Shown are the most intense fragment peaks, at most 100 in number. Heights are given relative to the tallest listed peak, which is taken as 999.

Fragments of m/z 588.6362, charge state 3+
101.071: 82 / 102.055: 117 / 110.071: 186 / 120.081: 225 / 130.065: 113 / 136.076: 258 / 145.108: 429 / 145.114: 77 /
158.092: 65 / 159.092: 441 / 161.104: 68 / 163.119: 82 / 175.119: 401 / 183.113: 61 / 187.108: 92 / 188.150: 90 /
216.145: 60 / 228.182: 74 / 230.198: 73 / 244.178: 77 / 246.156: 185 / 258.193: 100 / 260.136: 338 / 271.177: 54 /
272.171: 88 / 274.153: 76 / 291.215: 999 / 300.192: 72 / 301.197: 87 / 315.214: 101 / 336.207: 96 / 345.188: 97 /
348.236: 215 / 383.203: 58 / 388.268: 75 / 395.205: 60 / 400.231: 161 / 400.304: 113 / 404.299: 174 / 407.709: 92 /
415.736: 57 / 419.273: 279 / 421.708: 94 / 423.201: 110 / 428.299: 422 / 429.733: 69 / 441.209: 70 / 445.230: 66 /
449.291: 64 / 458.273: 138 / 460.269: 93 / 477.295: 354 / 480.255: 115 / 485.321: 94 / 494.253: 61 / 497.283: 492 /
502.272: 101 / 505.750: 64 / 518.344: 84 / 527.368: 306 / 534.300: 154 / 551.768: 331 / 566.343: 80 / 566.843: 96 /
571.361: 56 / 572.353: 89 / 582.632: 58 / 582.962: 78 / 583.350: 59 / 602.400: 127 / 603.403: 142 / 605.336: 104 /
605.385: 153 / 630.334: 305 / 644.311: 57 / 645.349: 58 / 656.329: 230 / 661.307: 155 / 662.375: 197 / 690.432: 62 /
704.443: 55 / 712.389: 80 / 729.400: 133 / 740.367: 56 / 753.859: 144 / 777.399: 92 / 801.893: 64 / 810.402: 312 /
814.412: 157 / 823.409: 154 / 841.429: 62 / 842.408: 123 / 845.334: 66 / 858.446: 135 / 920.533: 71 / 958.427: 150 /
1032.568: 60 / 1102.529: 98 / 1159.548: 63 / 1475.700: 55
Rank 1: (itraq4)-LWREEEDGQWK(itraq4), probability 0.99
Modified residues: an iTRAQ 4-plex tag on the N-terminus and an iTRAQ 4-plex tag on K11; Molecular formula: C74[13C]6H118N20[15N]2O23; Monoisotopic mass: 1762.8882 Da; Matched intensity: 30%; Bonds covered: 7 of 10; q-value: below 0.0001; Protein: Protein SEC13 homolog (Sec13, Q9D1M0); Residues: 193-203; Species: Mus musculus; Order taken from the database: W2-E5
Marked peaks: 101.071 imm(Q); 102.055 imm(E); 145.108 cleaved tag; 159.092 imm(W); 230.198 a1; 258.193 b1; 291.215 y1; 429.733 b5²⁺; 460.269 y2-NH3; 477.295 y2; 494.253 b6²⁺; 551.768 b7²⁺; 582.632 precursor-H2O³⁺; 582.962 precursor-NH3³⁺; 583.350 b3-NH3; 644.311 b9²⁺; 645.349 y4-NH3; 662.375 y4; 712.389 b4-NH3; 753.859 y10²⁺; 777.399 y5; 841.429 b5-NH3; 1102.529 b7; 1159.548 b8

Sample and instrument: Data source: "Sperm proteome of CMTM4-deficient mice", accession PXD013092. The sample is from Mus musculus. Conditions of this sample: material: sperm; itraq mix: Cmtm4 knockout and wild type. Protein cleavage by trypsin. Tandem mass spectra were obtained on Q Exactive.